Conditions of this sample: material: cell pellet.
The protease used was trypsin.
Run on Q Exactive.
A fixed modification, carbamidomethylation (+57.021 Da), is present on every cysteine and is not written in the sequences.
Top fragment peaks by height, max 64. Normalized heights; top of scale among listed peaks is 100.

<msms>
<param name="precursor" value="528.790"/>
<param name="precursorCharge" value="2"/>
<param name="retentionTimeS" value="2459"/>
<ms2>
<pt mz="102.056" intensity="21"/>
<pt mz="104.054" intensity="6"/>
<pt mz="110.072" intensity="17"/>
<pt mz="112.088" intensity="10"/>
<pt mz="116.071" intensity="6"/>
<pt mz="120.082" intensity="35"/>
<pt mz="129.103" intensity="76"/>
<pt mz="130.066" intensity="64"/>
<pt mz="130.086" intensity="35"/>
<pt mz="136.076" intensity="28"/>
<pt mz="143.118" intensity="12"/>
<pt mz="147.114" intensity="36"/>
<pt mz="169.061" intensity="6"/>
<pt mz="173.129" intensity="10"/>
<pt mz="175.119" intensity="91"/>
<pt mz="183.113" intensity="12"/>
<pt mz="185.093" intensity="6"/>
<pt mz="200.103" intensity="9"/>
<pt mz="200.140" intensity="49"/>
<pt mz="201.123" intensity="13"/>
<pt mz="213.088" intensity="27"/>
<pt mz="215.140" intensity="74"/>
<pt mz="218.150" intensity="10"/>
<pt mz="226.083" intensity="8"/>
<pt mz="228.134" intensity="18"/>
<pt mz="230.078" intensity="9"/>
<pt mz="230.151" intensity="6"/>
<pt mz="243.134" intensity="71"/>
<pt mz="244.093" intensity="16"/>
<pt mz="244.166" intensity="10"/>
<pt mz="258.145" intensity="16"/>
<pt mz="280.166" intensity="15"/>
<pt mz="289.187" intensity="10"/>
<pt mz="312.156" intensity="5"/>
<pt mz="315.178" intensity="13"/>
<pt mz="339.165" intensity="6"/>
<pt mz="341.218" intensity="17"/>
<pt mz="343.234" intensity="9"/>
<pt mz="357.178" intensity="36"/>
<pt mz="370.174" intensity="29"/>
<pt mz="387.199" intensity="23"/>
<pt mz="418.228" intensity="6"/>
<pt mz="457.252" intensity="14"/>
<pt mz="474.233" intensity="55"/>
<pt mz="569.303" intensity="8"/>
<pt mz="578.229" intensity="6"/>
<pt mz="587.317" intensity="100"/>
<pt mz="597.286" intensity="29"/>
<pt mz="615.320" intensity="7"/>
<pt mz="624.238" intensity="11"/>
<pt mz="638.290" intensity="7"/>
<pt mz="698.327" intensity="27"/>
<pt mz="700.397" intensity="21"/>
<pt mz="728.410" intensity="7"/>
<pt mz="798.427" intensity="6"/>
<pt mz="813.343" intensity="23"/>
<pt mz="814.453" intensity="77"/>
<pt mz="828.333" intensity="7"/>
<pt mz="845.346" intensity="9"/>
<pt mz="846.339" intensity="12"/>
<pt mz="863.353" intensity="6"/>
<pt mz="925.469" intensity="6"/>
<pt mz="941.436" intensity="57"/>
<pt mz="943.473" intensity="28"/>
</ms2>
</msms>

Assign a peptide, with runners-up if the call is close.
1) IENILSPDR (99%)

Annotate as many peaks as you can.
mz,ion
102.056,imm. E
112.088,imm. R-NH3
173.129,int. LS-CO
175.119,y1
183.113,int. LS-H2O
185.093,int. SP
200.140,int. NI-CO
201.123,int. LS
213.088,int. PD
215.140,a2
226.083,int. EN-H2O
228.134,int. NI
243.134,b2
244.093,int. EN
339.165,b3-H2O
341.218,int. NIL
357.178,b3
370.174,y3-NH3
387.199,y3
474.233,y4
569.303,y5-H2O
587.317,y5
700.397,y6
925.469,y8-H2O